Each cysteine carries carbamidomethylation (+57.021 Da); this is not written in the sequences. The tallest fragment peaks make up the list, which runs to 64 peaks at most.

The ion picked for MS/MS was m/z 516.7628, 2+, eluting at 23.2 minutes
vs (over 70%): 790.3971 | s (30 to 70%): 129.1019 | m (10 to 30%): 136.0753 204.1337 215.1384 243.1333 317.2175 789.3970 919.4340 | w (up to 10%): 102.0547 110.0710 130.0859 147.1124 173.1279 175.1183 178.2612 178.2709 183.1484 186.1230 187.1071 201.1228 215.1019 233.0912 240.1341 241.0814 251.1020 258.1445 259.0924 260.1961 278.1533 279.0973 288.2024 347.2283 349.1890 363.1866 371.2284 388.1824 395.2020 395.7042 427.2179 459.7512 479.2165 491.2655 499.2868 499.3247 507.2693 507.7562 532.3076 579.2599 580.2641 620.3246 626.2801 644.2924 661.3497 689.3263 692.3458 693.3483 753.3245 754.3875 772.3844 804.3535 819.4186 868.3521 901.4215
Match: LEEEGQSLK (confidence 0.99)
Modifications: none
Calculated mass: 1031.5135 Da
Explained intensity: 62%
Backbone bonds with an ion: 7 of 8
From protein: Glial fibrillary acidic protein (GFAP, A0A2I3NFW1)
Observed mass: 1031.511 Da
Assignments: 147.1124 y1 | 260.1961 y2 | 347.2283 y3 | 532.3076 y5 | 661.3497 y6 | 790.3971 y7 | 395.7042 y7++ | 919.4340 y8 | 243.1333 b2 | 129.1019 y1-H2O | 130.0859 y1-NH3 | 258.1445 y5-NH3++ | 772.3844 y7-H2O | 901.4215 y8-H2O | 215.1384 a2 | 507.7562 precursor-H2O++ | 173.1279 internal SL-CO | 201.1228 internal SL | 241.0814 internal EE-H2O | 259.0924 internal EE | 102.0547 E immonium

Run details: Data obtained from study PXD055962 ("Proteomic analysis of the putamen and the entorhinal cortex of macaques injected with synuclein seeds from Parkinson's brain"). Baboons were injected in the striatum with small or large alpha-synuclein proteopathic seeds purified from Parkinson's disease brains to study prion-like spreading in primates. Proteomics of the putamen (local) and entorhinal cortex (distant) was performed to assess temporal and spatial responses to seed injection. Putamen and entorhinal cortex patches lysed in RIPA; 5 µg protein short SDS-PAGE, in-gel trypsin digestion, peptide extraction; label-free LC-MS/MS on Orbitrap Fusion Lumos. Sample details: organism: Papio (baboon). Proteolysis was carried out with trypsin. These are HCD spectra acquired on Orbitrap Fusion Lumos.